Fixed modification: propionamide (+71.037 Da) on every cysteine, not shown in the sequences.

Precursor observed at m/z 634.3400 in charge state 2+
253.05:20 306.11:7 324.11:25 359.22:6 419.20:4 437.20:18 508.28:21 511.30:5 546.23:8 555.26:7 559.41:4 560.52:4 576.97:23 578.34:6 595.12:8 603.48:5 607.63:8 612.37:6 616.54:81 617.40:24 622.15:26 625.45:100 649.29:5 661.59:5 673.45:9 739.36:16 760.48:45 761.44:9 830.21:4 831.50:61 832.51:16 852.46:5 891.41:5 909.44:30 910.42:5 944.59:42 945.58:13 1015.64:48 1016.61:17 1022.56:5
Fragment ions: 253.05 b2; 306.11 b3-H2O; 324.11 b3; 359.22 y3; 419.20 b4-H2O; 437.20 b4; 508.28 b5; 559.41 y5; 576.97 y11++; 625.45 precursor-H2O++; 673.45 y6; 760.48 y7; 761.44 y7 isotope; 831.50 y8; 832.51 y8 isotope; 891.41 b9-H2O; 909.44 b9; 910.42 b9 isotope; 944.59 y9; 945.58 y9 isotope; 1015.64 y10; 1016.61 y10 isotope; 1022.56 b10
Possible identities:
1) DHALASNSLLAR	99%
Formula: C53H90N18O18; Share of listed intensity explained: 70%; Precursor neutral mass: 1266.665 Da; Residues the ladder does not order: S8-L9, A11-R12

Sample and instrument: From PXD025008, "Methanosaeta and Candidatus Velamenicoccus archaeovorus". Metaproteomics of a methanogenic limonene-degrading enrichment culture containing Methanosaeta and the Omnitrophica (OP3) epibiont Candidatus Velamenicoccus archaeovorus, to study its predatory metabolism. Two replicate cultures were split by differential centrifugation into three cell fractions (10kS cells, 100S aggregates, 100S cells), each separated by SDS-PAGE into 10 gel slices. Cleavage enzyme: trypsin. Data were collected with CID fragmentation on LTQ Orbitrap Velos. Fragments were measured at unit resolution, so match them within 0.5 m/z.